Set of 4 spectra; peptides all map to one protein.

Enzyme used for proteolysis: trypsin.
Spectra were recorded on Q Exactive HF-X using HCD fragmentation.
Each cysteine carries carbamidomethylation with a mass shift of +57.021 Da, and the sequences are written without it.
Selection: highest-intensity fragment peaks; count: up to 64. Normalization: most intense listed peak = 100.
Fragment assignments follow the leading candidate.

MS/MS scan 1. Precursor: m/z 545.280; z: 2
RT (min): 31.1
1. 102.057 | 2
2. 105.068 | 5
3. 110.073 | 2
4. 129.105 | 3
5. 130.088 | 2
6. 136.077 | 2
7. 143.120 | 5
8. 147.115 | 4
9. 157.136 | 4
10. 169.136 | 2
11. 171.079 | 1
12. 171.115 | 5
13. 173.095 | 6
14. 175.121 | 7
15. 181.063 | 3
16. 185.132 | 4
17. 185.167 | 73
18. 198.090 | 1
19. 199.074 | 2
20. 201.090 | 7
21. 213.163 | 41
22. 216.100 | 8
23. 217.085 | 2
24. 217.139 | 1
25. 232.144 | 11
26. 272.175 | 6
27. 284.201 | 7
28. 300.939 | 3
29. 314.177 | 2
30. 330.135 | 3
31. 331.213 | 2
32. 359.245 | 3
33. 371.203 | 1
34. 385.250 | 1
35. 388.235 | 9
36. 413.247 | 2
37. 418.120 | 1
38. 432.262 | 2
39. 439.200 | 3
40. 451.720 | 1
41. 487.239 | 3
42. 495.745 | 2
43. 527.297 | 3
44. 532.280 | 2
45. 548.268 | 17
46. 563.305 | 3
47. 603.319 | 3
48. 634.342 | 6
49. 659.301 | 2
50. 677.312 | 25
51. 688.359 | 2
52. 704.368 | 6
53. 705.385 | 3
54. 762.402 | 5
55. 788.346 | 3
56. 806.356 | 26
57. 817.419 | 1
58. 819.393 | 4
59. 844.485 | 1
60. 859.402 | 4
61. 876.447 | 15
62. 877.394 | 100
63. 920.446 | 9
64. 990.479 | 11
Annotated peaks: 175.121 is y1 +R, 232.144 is y2 +G, 331.213 is y3 +V, 388.235 is y4 +G, 548.268 is y5 +C, 677.312 is y6 +E, 806.356 is y7 +E, 877.394 is y8 +A, 439.200 is y8^2, 990.479 is y9 +L, 495.745 is y9^2, 213.163 is b2 +VL, 284.201 is b3 +A, 413.247 is b4 +E, 659.301 is y6-18, 788.346 is y7-18, 185.167 is a2, 385.250 is a4, 157.136 is internal-LA-28, 173.095 is internal-AE-28, 185.132 is internal-LA, 201.090 is internal-AE, 314.177 is internal-LAE, 330.135 is internal-AEE, 102.057 is imm. E
Sequences that fit:
1. VLAEECGVGR - 99%
Probably mixed in: SQNGAAMSIGR/2 at m/z 546.28, with 216.100 is b2, 432.262 is y4, 563.305 is y5, 634.342 is y6, 705.385 is y7, 762.402 is y8, 876.447 is y9

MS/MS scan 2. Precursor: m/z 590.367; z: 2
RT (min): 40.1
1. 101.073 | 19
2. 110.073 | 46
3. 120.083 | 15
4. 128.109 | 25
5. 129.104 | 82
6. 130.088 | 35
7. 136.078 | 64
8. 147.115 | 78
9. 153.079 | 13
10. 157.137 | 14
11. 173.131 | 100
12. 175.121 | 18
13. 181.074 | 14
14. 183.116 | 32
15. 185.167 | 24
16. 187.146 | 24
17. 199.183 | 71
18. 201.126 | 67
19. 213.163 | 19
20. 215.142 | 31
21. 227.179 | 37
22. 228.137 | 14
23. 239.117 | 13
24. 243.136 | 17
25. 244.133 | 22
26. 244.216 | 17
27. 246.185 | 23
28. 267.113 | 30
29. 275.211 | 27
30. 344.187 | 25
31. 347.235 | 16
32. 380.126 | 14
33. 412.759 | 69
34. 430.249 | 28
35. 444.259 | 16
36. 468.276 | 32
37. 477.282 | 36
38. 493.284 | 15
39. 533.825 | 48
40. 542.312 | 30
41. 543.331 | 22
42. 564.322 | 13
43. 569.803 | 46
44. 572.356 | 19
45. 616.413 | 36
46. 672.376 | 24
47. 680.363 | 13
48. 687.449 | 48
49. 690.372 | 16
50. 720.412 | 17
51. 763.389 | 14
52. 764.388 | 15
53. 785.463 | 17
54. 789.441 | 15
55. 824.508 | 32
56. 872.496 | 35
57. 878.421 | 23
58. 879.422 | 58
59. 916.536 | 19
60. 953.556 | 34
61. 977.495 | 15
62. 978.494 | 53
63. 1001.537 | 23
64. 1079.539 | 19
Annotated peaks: 147.115 is y1 +K, 246.185 is y2 +V, 347.235 is y3 +T, 616.413 is y6 +GVL, 687.449 is y7 +A, 824.508 is y8 +H, 412.759 is y8^2, 953.556 is y9 +E, 477.282 is y9^2, 533.825 is y10^2 +L, 227.179 is b2 +IL, 493.284 is b4 +EH, 564.322 is b5 +A, 720.412 is b7 +GV, 129.104 is y1-18, 130.088 is y1-17, 468.276 is y9-18^2, 916.536 is b9-18, 199.183 is a2, 228.137 is internal-AGV, 110.073 is imm. H
Sequences that fit:
1. ILEHAGVLTVK - 99%

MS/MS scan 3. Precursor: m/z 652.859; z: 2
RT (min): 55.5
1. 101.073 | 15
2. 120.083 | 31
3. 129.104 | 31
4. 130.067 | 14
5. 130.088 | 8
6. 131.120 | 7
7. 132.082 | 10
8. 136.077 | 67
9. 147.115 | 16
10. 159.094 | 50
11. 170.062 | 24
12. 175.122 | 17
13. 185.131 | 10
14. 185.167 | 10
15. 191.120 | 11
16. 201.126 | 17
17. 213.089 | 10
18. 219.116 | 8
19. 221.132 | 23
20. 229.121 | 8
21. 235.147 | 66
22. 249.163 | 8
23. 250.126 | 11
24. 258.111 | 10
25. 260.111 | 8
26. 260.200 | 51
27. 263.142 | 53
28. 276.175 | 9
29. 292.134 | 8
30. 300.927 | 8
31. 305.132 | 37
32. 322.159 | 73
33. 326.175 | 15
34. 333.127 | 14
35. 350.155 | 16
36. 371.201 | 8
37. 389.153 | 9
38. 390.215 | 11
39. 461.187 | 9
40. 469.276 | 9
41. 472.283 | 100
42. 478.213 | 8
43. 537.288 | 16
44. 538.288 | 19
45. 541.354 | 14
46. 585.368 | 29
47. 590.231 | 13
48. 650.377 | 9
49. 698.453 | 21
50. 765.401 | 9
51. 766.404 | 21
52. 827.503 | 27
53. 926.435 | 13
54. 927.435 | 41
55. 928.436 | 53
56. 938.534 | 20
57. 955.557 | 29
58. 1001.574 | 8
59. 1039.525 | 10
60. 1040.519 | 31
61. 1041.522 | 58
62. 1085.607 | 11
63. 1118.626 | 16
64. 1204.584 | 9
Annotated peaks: 147.115 is y1 +K, 260.200 is y2 +L, 472.283 is y4 +PD, 585.368 is y5 +L, 698.453 is y6 +I, 827.503 is y7 +E, 955.557 is y8 +Q, 1118.626 is y9 +Y, 350.155 is b2 +WY, 478.213 is b3 +Q, 129.104 is y1-18, 130.088 is y1-17, 938.534 is y8-17, 469.276 is y8-18^2, 461.187 is b3-17, 590.231 is b4-17, 322.159 is a2, 326.175 is internal-LPD, 101.073 is imm. Q, 136.077 is imm. Y, 159.094 is imm. W
Sequences that fit:
1. WYQEILPDLK - 99%

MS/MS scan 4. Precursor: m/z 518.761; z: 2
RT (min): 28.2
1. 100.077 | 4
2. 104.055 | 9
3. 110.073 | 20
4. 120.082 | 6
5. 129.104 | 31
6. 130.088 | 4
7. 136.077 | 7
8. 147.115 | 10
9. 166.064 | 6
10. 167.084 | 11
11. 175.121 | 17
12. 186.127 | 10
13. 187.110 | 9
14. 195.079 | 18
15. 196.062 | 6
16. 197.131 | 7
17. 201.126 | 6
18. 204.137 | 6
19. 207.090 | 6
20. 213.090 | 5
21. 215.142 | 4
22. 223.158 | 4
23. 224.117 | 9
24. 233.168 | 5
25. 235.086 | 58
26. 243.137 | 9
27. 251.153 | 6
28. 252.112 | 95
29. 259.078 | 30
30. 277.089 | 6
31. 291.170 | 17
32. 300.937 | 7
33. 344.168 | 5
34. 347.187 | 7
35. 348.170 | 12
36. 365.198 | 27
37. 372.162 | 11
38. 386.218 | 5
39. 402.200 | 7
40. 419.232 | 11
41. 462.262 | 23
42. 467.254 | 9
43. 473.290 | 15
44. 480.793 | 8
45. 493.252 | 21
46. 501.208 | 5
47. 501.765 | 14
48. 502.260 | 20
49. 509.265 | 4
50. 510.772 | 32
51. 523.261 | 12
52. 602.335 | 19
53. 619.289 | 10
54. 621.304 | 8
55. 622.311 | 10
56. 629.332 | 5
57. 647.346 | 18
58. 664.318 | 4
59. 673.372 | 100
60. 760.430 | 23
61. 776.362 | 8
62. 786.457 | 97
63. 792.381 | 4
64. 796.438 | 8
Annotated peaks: 147.115 is y1 +K, 204.137 is y2 +G, 291.170 is y3 +S, 419.232 is y4 +Q, 647.346 is y6 +EV, 760.430 is y7 +L, 277.089 is b2 +EM(ox), 129.104 is y1-18, 130.088 is y1-17, 186.127 is y2-18, 187.110 is y2-17, 402.200 is y4-17, 629.332 is y6-18, 213.090 is b2-64, 259.078 is b2-18, 372.162 is b3-18, 501.208 is b4-18, 104.055 is imm. M
Sequences that fit:
1. EM(ox)LEVQSGK - 99%
Probably mixed in: NHLAEANLR/2 at m/z 519.29, with 175.121 is y1, 252.112 is b2, 365.198 is b3, 473.290 is y4, 602.335 is y5, 673.372 is y6, 786.457 is y7

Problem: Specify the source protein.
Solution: FCD domain-containing protein (RAK27_13080, A0AAW9K8M6, Carnobacterium maltaromaticum).

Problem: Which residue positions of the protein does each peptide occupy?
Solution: VLAEECGVGR (34-43), ILEHAGVLTVK (52-62), EMLEVQSGK (87-95), WYQEILPDLK (151-160).

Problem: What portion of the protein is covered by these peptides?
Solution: Of the 213 residues in the protein, the peptides cover 40, or 19%.